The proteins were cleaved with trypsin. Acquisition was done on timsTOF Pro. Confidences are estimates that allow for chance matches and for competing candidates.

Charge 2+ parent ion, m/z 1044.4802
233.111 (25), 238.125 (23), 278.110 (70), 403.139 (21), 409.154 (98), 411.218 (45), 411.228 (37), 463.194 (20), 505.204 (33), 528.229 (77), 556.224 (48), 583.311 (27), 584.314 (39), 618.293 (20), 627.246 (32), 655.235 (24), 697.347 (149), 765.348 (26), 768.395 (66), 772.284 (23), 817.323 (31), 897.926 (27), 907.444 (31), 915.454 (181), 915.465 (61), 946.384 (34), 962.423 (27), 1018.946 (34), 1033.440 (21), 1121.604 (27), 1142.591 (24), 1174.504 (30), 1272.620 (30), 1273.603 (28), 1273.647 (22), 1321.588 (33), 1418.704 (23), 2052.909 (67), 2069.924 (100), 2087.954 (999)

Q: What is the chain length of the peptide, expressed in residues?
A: Its length is 17 residues.

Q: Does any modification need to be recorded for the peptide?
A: No reportable modification.

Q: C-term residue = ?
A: K = lysine.

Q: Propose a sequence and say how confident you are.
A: YNMFNFENIFANATYTK
Estimated confidence: firm

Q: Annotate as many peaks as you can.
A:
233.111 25 unassigned
238.125 23 unassigned
278.110 70 b2
403.139 21 unassigned
409.154 98 b3
411.218 45 unassigned
411.228 37 y3
463.194 20 unassigned
505.204 33 int(NFEN)
528.229 77 a4
556.224 48 b4
583.311 27 y5
584.314 39 unassigned
618.293 20 unassigned
627.246 32 unassigned
655.235 24 unassigned
697.347 149 y6
765.348 26 unassigned
768.395 66 y7
772.284 23 unassigned
817.323 31 b6
897.926 27 unassigned
907.444 31 unassigned
915.454 181 y8
915.465 61 unassigned
946.384 34 b7
962.423 27 unassigned
1018.946 34 unassigned
1033.440 21 unassigned
1121.604 27 unassigned
1142.591 24 y10
1174.504 30 unassigned
1272.620 30 unassigned
1273.603 28 unassigned
1273.647 22 unassigned
1321.588 33 unassigned
1418.704 23 y12
2052.909 67 unassigned
2069.924 100 unassigned
2087.954 999 prec

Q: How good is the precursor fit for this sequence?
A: The expected m/z is 1044.4802, making the error 0.0 ppm.